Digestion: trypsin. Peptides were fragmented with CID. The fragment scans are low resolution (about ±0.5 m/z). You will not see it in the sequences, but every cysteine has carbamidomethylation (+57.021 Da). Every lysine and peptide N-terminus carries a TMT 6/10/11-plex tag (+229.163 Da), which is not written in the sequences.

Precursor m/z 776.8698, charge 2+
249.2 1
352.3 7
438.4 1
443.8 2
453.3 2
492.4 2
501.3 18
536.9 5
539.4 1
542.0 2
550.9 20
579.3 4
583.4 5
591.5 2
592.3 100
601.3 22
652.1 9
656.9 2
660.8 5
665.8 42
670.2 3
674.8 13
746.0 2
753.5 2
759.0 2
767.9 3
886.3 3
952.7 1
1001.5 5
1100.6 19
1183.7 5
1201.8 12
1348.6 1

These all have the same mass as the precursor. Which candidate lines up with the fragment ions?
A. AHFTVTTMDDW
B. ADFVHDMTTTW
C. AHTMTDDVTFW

Chosen: C (AHTMTDDVTFW).

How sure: 99%
Fragment assignments: [(592.3, "b9-18^2"), (665.8, "b10-18^2"), (601.3, "b9^2"), (550.9, "b8^2"), (1100.6, "b8"), (501.3, "b7^2"), (674.8, "b10^2"), (1201.8, "b9"), (352.3, "y2"), (1183.7, "b9-18"), (1001.5, "b7"), (886.3, "b6"), (670.2, "b4"), (767.9, "precursor-18^2"), (453.3, "y3"), (753.5, "b5-18"), (438.4, "b2"), (539.4, "b3"), (1348.6, "b10")]